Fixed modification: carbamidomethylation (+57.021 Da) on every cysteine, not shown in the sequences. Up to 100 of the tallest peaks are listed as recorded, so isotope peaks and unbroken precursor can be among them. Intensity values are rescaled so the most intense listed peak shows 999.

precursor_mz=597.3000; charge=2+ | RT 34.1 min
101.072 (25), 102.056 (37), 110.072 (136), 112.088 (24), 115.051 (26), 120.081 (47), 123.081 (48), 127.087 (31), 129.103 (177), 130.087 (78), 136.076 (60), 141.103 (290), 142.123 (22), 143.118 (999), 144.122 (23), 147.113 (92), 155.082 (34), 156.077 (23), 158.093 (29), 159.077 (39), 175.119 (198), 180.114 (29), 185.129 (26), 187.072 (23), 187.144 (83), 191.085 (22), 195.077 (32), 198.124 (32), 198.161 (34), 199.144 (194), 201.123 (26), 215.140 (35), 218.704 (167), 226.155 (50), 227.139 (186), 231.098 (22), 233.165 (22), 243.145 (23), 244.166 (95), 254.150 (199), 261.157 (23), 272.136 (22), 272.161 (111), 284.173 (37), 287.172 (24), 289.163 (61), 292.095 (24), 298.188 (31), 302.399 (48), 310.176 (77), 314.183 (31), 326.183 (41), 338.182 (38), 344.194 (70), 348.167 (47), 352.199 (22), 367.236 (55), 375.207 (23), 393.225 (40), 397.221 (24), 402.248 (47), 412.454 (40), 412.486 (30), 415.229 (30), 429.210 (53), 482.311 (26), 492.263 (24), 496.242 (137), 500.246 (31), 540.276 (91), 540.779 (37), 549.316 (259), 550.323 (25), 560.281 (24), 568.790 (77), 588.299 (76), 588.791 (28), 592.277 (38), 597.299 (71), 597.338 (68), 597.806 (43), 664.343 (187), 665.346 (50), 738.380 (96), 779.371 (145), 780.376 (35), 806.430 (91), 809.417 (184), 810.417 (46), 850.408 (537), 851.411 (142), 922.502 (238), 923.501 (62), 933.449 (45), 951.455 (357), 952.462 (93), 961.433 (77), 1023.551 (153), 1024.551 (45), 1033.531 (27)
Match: K[GG]TADDFLNR
Chance of being right: 99%
Modified residues: a diglycine remnant of ubiquitin on K1
Precursor mass error: +1.5 ppm
Backbone bonds with an ion: 8 of 8
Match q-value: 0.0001
Protein's organism: Homo sapiens
Assigned peaks: 175.12 = y1, 289.16 = y2, 402.25 = y3, 549.32 = y4, 664.34 = y5, 779.37 = y6, 850.41 = y7, 951.46 = y8, 344.19 = b2, 415.23 = b3, 158.09 = y1-NH3, 272.14 = y2-NH3, 933.45 = y8-H2O, 326.18 = b2-H2O, 397.22 = b3-H2O, 588.30 = precursor-H2O 2+, 588.79 = precursor-NH3 2+, 597.30 = precursor 2+, 375.21 = internal-FLN, 112.09 = immonium R-NH3, 120.08 = immonium F, 550.32 = y4 isotope, 597.81 = precursor 2+ isotope, 665.35 = y5 isotope, 780.38 = y6 isotope, 851.41 = y7 isotope, 952.46 = y8 isotope

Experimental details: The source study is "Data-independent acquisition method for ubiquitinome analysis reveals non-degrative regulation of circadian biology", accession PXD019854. This one is from Homo sapiens. Recorded for this sample: strain: U2OS; material: cells; treatment: MG132 (proteasome inhibitor); dose: 10 µM; time: 4 h; medium: DMEM with 10% fetal bovine serum; extract: diGly (K-ε-GG) antibody enrichment; fraction: pool P1. The peptides result from digestion with trypsin. Acquired on Q Exactive with HCD.